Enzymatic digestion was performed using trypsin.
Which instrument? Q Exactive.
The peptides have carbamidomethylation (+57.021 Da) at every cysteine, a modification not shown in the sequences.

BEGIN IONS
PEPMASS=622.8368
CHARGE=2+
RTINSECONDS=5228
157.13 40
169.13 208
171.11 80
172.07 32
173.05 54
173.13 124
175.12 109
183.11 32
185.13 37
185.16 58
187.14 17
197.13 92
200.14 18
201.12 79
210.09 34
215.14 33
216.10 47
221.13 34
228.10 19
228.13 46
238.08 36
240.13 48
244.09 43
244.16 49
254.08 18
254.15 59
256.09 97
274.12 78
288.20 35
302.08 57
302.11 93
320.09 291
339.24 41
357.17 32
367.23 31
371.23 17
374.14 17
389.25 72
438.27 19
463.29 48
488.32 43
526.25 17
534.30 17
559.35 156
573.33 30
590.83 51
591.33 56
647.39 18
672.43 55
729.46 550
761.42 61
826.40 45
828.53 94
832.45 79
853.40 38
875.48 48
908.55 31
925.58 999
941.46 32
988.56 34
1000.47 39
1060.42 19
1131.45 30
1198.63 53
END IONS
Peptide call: DGM(ox)PVGLAVTLR
ID confidence: leaning
Lower-ranked matches: DGM(ox)PVGIAVTLR, doubtful
The sequence fits with Ile and with Leu.
Observed mass: 1243.659 Da
Ion assignments for the first candidate:
175.12	y1
288.20	y2
389.25	y3
488.32	y4
559.35	y5
672.43	y6
729.46	y7
828.53	y8
925.58	y9
463.29	y9++
173.05	b2
320.09	b3
371.23	y3-H2O
908.55	y9-NH3
256.09	b3-CH4SO
302.08	b3-H2O
590.83	p-CH4SO++
157.13	int(LA-CO)
169.13	int(PV-CO)
171.11	int(GL)
173.13	int(VT-CO)
183.11	int(VT-H2O)
185.13	int(LA)
187.14	int(TL-CO)
197.13	int(PV)
201.12	int(VT)
215.14	int(TL)
254.15	int(PVG)
367.23	int(PVGL)
438.27	int(PVGLA)